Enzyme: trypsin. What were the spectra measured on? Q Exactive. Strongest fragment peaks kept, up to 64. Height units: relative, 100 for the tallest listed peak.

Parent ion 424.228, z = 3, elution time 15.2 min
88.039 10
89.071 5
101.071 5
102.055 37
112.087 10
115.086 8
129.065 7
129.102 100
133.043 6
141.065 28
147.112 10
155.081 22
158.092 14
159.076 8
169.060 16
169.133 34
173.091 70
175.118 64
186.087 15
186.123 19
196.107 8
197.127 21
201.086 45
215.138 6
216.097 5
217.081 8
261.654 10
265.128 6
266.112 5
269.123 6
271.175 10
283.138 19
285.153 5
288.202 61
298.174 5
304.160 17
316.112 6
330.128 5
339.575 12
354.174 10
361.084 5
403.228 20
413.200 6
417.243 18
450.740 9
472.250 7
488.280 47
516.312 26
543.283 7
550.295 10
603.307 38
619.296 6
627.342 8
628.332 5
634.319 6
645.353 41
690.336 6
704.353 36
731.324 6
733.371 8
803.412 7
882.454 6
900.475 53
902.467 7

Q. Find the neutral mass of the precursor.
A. With 1.00728 as the proton mass, (m/z − 1.00728) × 3 = 1269.662 Da.

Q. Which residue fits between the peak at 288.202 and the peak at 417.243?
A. Gap 129.041: glutamate (E), residue mass 129.043.

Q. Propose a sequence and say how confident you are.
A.
1. ANGKPVTDAEIR (secure)

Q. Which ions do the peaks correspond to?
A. 175.118 -> y1; 288.202 -> y2; 417.243 -> y3; 488.280 -> y4; 603.307 -> y5; 704.353 -> y6; 900.475 -> y8; 450.740 -> y8^2; 186.087 -> b2; 271.175 -> y2-NH3; 169.060 -> b2-NH3; 354.174 -> b4-NH3; 550.295 -> b6-NH3; 158.092 -> a2; 298.174 -> int. PVT; 316.112 -> int. DAE; 413.200 -> int. PVTD; 88.039 -> imm D; 102.055 -> imm E; 112.087 -> imm R-NH3

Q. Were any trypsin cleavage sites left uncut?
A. No, none.

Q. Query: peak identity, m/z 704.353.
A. That's y6 at m/z 704.353, in other words the last 6 residues (TDAEIR), charge 1+.